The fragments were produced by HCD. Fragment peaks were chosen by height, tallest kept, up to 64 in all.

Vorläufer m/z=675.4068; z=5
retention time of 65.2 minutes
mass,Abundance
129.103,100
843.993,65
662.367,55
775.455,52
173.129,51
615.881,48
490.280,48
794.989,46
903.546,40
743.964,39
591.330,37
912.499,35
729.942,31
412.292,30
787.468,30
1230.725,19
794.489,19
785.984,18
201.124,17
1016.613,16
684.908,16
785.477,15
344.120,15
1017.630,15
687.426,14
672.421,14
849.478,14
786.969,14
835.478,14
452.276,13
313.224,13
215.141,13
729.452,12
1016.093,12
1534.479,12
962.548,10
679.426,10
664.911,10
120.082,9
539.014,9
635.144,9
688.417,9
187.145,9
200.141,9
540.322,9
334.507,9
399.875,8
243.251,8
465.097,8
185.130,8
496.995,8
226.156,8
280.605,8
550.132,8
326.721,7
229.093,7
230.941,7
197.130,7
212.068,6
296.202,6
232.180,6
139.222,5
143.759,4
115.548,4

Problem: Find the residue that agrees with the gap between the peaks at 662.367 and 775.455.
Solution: Delta = 113.088; match: leucine or isoleucine (L/I) (residue mass 113.084).

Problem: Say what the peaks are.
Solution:
- y4, 490.28
- y5 +T, 591.33
- y6 +A, 662.37
- y7 +L, 775.46
- y8 +K, 903.55
- y8^2, 452.28
- y9 +L, 1016.61
- y11^2 +TL, 615.88
- y12^2 +I, 672.42
- y13^2 +D, 729.94
- y14^2 +N, 786.97
- y15^2 +N, 843.99
- b2 +IA, 185.13
- b3 +K, 313.22
- b4 +V, 412.29
- b12^2, 687.43
- b13^2 +L, 743.96
- b14^2 +T, 794.49
- y15-NH3^2, 835.48
- b3-NH3, 296.20
- b14-H2O^2, 785.48
- b14-NH3^2, 785.98
- int(SI-CO), 173.13
- int(LT-CO), 187.15
- int(LT-H2O), 197.13
- int(AK), 200.14
- int(SI), 201.12
- int(LT), 215.14
- int(PK), 226.16
- int(NN), 229.09
- int(NND), 344.12
- imm F, 120.08

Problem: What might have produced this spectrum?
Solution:
1) IAKVFKNPKFSILTVNNDITLLKLATPARF (prob. 0.99)

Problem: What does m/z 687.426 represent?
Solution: Peak at m/z 687.426, assigned b12^2: the first 12 residues (IAKVFKNPKFSI), charge 2+.

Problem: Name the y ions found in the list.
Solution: y4, y5, y6, y7, y8, y9, y11, y12, y13, y14 and y15.

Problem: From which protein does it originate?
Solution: Chymotrypsinogen B2 (CTRB2, Q6GPI1), residues 103 to 132; number of other genes with the same peptide: 1.